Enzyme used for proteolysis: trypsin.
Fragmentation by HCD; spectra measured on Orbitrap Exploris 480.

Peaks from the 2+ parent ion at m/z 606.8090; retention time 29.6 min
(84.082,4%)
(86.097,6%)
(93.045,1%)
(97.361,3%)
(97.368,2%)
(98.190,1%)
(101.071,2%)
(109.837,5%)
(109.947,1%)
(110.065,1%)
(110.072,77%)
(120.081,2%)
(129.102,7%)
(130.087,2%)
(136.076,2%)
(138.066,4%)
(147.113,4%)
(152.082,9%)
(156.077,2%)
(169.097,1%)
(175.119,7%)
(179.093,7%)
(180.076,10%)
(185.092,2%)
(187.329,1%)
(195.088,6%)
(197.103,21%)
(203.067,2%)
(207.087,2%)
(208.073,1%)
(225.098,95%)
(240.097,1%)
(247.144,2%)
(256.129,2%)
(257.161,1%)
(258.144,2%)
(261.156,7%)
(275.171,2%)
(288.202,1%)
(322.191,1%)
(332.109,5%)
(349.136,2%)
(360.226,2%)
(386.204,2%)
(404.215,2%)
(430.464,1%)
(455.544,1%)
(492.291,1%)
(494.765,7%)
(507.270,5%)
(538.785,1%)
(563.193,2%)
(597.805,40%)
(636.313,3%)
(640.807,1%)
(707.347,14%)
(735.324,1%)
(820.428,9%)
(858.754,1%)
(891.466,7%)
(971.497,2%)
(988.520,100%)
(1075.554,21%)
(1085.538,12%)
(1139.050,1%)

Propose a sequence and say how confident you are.
HSPALAEQFGR
Reliability: 99%

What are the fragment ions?
86.097 → Imm-L/I
101.071 → Imm-Q
110.072 → Imm-H
120.081 → Imm-F
169.097 → internal PA
175.119 → y1
185.092 → internal SP
197.103 → a2
207.087 → b2-H2O
225.098 → b2
256.129 → internal SPA
494.765 → y9++
507.270 → y4
597.805 → prec-H2O++
636.313 → y5
707.347 → y6
820.428 → y7
891.466 → y8
971.497 → y9-NH3
988.520 → y9
1075.554 → y10